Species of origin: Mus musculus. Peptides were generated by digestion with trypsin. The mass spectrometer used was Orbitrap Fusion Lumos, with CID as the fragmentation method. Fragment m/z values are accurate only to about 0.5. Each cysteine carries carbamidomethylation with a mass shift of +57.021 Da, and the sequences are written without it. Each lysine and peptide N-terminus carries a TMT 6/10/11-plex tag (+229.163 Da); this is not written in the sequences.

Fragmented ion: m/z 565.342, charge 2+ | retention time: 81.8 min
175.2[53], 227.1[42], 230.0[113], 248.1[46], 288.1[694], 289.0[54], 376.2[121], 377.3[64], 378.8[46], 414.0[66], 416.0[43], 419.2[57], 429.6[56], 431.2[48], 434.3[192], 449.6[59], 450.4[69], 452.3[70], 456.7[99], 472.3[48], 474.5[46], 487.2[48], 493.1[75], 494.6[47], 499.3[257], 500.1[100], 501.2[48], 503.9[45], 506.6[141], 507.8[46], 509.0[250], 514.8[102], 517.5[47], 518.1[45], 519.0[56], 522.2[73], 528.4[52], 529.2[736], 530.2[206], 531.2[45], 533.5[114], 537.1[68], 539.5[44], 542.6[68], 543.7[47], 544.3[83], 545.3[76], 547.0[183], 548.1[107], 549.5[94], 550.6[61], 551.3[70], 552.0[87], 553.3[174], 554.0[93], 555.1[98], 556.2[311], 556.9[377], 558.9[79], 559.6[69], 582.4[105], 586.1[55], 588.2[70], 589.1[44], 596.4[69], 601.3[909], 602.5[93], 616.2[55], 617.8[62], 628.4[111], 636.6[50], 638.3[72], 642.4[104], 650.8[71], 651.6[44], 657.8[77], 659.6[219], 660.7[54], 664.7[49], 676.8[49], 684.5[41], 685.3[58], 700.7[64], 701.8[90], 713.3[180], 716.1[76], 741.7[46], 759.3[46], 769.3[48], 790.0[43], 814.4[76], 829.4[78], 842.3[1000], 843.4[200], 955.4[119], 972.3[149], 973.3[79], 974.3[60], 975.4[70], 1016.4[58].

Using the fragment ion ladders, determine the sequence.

Precursor (2+) at m/z 565.342: neutral mass 1128.669 Da.

y ladder (C-terminus first), start = water + proton (19.018):
y2 288.1: +269.1 = maybe L/I + R; order not shown
y? 601.3: +313.2 = an unassigned stretch
y? 829.4: +228.1 = maybe D + L/I, or E + V, or M + P, or N + N; order not shown
What remains between the final y ion and the whole peptide (MH+)? 300.3 = A with the terminal +229.16

In the b series, reading runs from the N-terminus and begins at a proton (1.007):
b? 529.2: +528.2 = maybe L/I + W, after taking off the terminal +229.16; order not shown
b? 642.4: +113.2 = L/I
b? 713.3: +70.9 = A
b? 842.3: +129.0 = E
b? 955.4: +113.1 = L/I
The gap from the last b ion to the whole peptide (MH+, less water) is 156.3, which corresponds to R

Result: A(228.1 Da)LAELR, incomplete where a mass is shown. Read L as L or I.

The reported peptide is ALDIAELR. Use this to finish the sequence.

The gap of 228.1 is LD, calculated 228.111.
The whole peptide comes to 1128.671 Da, against 1128.669 measured.

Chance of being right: 98%
Assigned peaks: 842.3 (b6), 601.3 (y5), 529.2 (b3), 288.1 (y2), 556.2 (precursor-18(2+)), 530.2 (b3 isotope), 843.4 (b6 isotope), 713.3 (b5), 955.4 (b7), 642.4 (b4), 829.4 (y7)